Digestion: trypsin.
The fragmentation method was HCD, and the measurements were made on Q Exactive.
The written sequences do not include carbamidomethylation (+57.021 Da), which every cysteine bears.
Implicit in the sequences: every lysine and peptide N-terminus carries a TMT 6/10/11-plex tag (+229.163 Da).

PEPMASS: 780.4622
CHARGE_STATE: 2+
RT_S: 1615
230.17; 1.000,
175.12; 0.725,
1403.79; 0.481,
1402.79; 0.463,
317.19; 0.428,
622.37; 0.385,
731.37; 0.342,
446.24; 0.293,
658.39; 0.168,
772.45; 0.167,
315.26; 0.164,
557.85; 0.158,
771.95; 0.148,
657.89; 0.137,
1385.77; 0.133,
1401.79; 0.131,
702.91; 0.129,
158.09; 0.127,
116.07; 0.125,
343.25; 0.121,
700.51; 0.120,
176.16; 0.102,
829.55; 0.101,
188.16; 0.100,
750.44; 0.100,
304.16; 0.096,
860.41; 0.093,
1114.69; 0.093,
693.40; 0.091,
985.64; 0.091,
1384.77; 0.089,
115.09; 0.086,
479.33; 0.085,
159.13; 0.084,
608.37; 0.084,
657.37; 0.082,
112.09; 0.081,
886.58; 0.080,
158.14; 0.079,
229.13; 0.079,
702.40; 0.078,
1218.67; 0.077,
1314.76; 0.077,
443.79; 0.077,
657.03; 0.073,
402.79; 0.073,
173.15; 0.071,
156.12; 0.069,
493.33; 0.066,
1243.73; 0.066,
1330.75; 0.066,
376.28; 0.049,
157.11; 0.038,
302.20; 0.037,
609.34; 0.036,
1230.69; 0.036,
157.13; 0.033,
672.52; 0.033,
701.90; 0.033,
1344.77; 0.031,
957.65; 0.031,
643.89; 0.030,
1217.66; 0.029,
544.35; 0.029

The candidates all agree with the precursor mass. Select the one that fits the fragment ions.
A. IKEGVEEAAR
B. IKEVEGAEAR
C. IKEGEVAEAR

The peptide is IKEGVEEAAR (A).

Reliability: 99%
Peak identities: 112.09 is imm(R-NH3) | 157.11 is y1-H2O+ | 158.09 is y1-NH3+ | 175.12 is y1+ | 229.13 is y2-NH3+ | 230.17 is cleaved tag | 315.26 is a1+ | 317.19 is y3+ | 343.25 is b1+ | 446.24 is y4+ | 493.33 is b5++ | 557.85 is b6++ | 609.34 is y9++ | 622.37 is b7++ | 657.89 is b8++ | 658.39 is b8++ M+1 | 672.52 is a2+ | 693.40 is b9++ | 700.51 is b2+ | 731.37 is y7+ | 771.95 is precursor-NH3++ | 772.45 is precursor-NH3++ M+1 | 829.55 is b3+ | 860.41 is y8+ | 886.58 is b4+ | 957.65 is a5+ | 985.64 is b5+ | 1114.69 is b6+ | 1217.66 is y9+ | 1243.73 is b7+ | 1314.76 is b8+